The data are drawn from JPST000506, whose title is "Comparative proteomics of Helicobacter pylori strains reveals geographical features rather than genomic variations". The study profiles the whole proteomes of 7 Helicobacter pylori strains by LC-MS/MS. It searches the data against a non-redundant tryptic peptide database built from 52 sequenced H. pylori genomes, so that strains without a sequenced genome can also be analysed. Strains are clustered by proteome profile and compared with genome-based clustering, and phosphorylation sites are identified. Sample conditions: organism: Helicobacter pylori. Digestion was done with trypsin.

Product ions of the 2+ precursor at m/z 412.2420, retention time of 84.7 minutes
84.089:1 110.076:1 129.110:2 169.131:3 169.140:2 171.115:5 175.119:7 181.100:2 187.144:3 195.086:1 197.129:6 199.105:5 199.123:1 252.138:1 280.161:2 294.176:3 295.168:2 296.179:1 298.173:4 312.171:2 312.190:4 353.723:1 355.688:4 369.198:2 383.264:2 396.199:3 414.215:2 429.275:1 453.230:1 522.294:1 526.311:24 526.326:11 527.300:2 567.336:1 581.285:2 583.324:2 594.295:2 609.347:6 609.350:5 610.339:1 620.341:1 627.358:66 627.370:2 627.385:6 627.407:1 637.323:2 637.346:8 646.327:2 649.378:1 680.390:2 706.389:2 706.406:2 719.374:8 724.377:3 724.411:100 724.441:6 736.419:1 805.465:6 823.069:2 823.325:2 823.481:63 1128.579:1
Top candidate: VPTITHR
Estimated confidence: 95%
Alternative assignments: none close
Intensity explained: 69%
Bond coverage: 4 of 6
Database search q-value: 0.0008
Observed mass: 822.469 Da
Stretches of unproven order: I4-H6
Identified fragments:
- 169.13: a2+
- 175.12: y1+
- 197.13: b2+
- 298.17: b3+
- 312.19: internal PTI
- 396.20: y3-NH3+
- 526.31: y4+
- 609.35: y5-H2O+
- 627.36: y5+
- 706.41: y6-H2O+
- 724.41: y6+
- 823.48: parent+